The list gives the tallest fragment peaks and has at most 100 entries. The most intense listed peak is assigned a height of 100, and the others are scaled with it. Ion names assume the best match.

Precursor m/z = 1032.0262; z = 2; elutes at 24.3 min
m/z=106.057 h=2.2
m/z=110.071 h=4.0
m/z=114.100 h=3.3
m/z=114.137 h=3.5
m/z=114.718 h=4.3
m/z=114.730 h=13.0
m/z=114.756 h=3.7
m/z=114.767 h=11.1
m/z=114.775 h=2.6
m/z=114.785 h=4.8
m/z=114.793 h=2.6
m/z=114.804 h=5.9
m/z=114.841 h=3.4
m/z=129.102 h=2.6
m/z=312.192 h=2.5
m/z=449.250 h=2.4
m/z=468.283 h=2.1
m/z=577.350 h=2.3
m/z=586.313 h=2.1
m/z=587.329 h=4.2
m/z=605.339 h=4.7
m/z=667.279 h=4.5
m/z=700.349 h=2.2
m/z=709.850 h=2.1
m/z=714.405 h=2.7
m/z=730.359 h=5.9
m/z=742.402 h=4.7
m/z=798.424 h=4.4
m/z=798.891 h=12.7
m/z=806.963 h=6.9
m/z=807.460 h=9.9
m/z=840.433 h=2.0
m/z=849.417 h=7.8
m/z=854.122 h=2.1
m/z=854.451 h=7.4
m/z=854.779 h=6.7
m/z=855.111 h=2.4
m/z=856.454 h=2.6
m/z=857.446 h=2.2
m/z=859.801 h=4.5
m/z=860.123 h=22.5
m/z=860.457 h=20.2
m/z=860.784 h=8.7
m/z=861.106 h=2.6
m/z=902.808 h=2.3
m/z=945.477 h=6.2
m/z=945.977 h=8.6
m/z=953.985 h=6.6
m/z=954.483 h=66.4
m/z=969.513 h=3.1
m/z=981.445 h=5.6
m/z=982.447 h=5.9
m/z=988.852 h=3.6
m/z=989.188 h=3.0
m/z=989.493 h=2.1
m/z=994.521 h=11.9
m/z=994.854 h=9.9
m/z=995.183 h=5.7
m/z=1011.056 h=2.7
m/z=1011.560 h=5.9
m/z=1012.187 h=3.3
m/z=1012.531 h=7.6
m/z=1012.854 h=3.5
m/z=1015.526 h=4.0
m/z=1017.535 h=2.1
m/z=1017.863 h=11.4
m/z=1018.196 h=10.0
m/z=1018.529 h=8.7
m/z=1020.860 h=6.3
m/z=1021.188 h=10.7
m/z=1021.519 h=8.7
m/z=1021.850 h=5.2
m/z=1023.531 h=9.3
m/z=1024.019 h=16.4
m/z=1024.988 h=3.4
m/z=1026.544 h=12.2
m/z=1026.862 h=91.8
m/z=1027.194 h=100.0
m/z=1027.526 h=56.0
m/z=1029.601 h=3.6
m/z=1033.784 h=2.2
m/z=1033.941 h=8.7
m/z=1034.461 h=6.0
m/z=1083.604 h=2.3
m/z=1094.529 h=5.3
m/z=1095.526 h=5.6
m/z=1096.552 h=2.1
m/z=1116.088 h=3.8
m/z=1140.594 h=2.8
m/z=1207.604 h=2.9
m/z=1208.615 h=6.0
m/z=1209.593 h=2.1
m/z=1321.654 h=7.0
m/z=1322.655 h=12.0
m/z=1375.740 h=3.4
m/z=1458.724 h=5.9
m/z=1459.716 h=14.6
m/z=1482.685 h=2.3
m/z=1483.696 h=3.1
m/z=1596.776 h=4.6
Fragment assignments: {"y6": 667.279, "y9 +SNI": 981.445, "y10 +L": 1094.529, "y11 +L": 1207.604, "y12 +N": 1321.654, "y13 +H": 1458.724, "y17++": 953.985, "b5": 468.283, "b6 +H": 605.339, "b7 +H": 742.402, "b8 +N": 856.454, "b9 +L": 969.513, "y17-NH3++": 945.477, "y18-H2O++": 994.521, "b6-H2O": 587.329, "b16-NH3++": 849.417, "a2": 129.102, "a6": 577.350, "a7": 714.405, "prec-NH3++": 1023.531, "imm(H)": 110.071, "y17-NH3++ 13C": 945.977, "y9 13C": 982.447, "y10 13C": 1095.526}
Candidate sequences: {"GVPLTHHNLLSNISQCSSR": "90%"}
Matched intensity: 15%
Cleavages seen: 8 of 18
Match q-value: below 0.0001
Protein's organism: Akkermansia muciniphila
Observed mass: 2062.038 Da

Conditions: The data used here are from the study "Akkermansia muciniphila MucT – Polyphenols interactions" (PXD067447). The sample originates from Akkermansia muciniphila ATCC BAA-835. Sample details: strain: MucT (ATCC BAA-835); material: cells; medium: basal medium; treatment: vehicle control; time: 21 h. Proteins were subjected to digestion with trypsin. How were the spectra acquired? On Orbitrap Exploris 480, using HCD.